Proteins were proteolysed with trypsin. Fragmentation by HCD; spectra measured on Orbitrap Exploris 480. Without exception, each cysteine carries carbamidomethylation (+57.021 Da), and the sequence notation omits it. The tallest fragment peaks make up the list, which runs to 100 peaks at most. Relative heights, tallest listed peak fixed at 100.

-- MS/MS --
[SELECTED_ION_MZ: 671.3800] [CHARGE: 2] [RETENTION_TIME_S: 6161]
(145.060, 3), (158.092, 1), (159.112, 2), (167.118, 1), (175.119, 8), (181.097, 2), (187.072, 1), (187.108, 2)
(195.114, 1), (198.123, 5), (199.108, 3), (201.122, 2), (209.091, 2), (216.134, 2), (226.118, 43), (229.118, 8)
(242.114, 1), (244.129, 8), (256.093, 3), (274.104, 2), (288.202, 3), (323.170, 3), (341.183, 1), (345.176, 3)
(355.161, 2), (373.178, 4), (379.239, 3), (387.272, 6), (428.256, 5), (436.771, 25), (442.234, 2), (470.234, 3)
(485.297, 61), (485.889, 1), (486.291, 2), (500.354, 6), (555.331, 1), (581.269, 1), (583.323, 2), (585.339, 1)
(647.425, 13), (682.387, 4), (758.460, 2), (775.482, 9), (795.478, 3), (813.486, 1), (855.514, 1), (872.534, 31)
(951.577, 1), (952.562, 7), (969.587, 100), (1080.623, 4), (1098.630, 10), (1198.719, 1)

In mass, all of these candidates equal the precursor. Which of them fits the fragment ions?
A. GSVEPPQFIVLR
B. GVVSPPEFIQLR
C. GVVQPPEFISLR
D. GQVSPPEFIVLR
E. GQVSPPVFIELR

A, which is GSVEPPQFIVLR.

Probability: 99%
Ion assignments:
145.060	b2
158.092	y1-NH3
159.112	int SV-CO
167.118	int PP-CO
175.119	y1
187.108	int SV
195.114	int PP
201.122	int VE-CO
216.134	a3
226.118	b3-H2O
229.118	int VE
244.129	b3
288.202	y2
323.170	int PPQ
355.161	b4-H2O
387.272	y3
428.256	y7-NH3(2+)
436.771	y7(2+)
485.297	y8(2+)
500.354	y4
583.323	int PPQFI
585.339	int PQFIV
647.425	y5
682.387	int PPQFIV
758.460	y6-NH3
775.482	y6
855.514	y7-NH3
872.534	y7
952.562	y8-NH3
969.587	y8
1080.623	y9-H2O
1098.630	y9